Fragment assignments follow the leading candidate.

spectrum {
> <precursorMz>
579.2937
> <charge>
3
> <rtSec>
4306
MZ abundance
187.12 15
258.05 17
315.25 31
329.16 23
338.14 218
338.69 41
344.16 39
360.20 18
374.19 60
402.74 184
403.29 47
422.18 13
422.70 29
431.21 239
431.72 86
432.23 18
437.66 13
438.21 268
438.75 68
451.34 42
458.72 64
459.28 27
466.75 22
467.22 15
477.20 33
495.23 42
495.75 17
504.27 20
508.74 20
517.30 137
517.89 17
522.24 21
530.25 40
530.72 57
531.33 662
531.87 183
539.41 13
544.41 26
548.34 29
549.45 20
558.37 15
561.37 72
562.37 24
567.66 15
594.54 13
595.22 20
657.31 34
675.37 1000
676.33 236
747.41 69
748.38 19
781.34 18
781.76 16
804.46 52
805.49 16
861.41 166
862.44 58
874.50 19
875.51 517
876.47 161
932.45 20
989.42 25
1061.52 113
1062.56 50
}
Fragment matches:
  477.20 y4
  675.37 y6
  338.14 y6²⁺
  861.41 y7
  431.21 y7²⁺
  932.45 y8
  466.75 y8²⁺
  989.42 y9
  495.23 y9²⁺
  504.27 b2
  561.37 b3
  747.41 b4
  804.46 b5
  402.74 b5²⁺
  875.51 b6
  438.21 b6²⁺
  1061.52 b7
  531.33 b7²⁺
  459.28 y4-H2O
  657.31 y6-H2O
  329.16 y6-H2O²⁺
  544.41 b3-NH3
  562.37 b3 isotope
  676.33 y6 isotope
  748.38 b4 isotope
  805.49 b5 isotope
  862.44 y7 isotope
  876.47 b6 isotope
  1062.56 b7 isotope
Call: [TMTpro]-AQGWGAWPTC[Carbamidomethyl]AAR
Estimated confidence: near certain, 99%
Mods: a TMTpro tag on the N-terminus and carbamidomethylation on C10
Chemical formula: C71[13C]7H115N21[15N]2O20S
Monoisotopic mass: 1734.8585 Da
Precursor error: +0.4 ppm
Share of listed intensity explained: 77%
Bonds covered: 7 of 12
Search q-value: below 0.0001
Taxon: Streptomyces formicae
Order not shown by the fragments: A1-Q2, P8-T9, C10-R13

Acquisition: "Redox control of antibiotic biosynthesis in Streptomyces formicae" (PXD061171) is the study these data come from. The sample was taken from Streptomyces formicae. Conditions of this sample: material: whole-cell biomass; medium: SFM agar; time: 5 days growth. Protease used: trypsin. The mass spectrometer used was Orbitrap Eclipse, with CID as the fragmentation method. Expect fragment mass errors of up to 0.5 m/z.